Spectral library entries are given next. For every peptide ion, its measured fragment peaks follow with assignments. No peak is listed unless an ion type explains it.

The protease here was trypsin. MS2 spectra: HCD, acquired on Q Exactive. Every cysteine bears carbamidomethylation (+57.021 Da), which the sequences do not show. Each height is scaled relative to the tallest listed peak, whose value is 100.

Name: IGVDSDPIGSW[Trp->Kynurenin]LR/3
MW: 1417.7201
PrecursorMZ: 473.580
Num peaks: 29
129.103 8 int GV-CO
143.118 4 a2
157.097 2 int GV
158.092 2 y1-NH3
171.113 7 b2
175.119 17 y1
185.056 2 int DS-H2O
203.066 1 int DS
258.144 5 int IGS
270.180 2 b3
272.122 3 int GVD
288.202 4 y2
300.081 1 int DSD-H2O
318.092 1 int DSD
335.136 2 int GSW[Trp->Kynurenin]
385.208 5 b4
416.736 6 y7(2+)
454.228 3 b5-H2O
461.252 4 y3-NH3
478.276 4 y3
565.311 7 y4
569.256 8 b6-H2O
587.268 23 b6
604.317 5 y5-H2O
605.309 4 y5-NH3
622.332 100 y5
684.324 7 b7
735.416 9 y6
832.470 10 y7
P(correct): 0.90